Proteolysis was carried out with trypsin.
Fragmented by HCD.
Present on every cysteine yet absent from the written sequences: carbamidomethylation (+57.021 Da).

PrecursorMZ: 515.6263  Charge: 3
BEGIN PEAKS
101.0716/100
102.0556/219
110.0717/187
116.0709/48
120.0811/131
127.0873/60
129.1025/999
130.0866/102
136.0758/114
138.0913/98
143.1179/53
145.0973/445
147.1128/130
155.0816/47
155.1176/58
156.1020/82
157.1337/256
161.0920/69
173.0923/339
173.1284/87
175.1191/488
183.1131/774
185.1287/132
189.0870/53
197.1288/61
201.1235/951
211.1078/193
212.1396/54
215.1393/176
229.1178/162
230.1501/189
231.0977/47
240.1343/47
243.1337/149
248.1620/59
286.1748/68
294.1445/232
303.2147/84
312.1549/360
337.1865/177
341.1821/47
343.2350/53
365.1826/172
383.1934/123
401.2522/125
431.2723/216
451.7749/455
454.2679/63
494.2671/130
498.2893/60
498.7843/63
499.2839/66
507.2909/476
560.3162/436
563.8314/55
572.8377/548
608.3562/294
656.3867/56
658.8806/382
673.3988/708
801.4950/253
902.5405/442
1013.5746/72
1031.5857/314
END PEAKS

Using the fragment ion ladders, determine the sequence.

In neutral form, the 3+ precursor at m/z 515.6263 has a mass of 1543.857 Da.

Here is the y series, read from the C-terminus and starting from water plus a proton (19.018):
y1 175.1191: +156.1013 = R
y2 303.2147: +128.0956 = K
y3 431.2723: +128.0576 = Q
y4 560.3162: +129.0439 = E
y5 673.3988: +113.0826 = L/I
y6 801.4950: +128.0962 = K
y7 902.5405: +101.0455 = T
y8 1031.5857: +129.0452 = E
Step from the last y ion to MH+: 513.28 = an unassigned stretch

That gives {513.28}ETKLEQKR; these steps do not settle the rest. Each L may be isoleucine.

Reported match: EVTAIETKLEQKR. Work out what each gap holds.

513.28: EVTAI, 513.280 by calculation
Its calculated mass is 1543.857 Da, and the precursor gives 1543.857.

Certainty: almost certain
Peak assignments:
201.1235: a2
673.3988: y5
572.8377: y9²⁺
175.1191: y1
507.2909: y8-H2O²⁺
451.7749: y7²⁺
145.0973: internal TA-CO
902.5405: y7
560.3162: y4
658.8806: y11²⁺
312.1549: b3-H2O
173.0923: internal TA
1031.5857: y8
608.3562: y10²⁺
157.1337: internal AI-CO
801.4950: y6
102.0556: a1
431.2723: y3
211.1078: b2-H2O
230.1501: internal TK
215.1393: internal IE-CO
229.1178: b2
243.1337: internal IE
185.1287: internal AI
401.2522: y6²⁺
383.1934: b4-H2O
101.0716: imm. Q
303.2147: y2
1013.5746: y8-H2O
286.1748: internal TAI
499.2839: internal KLEQ
563.8314: y9-H2O²⁺
212.1396: internal TK-H2O
343.2350: internal TKL
231.0977: internal ET
155.0816: internal TA-H2O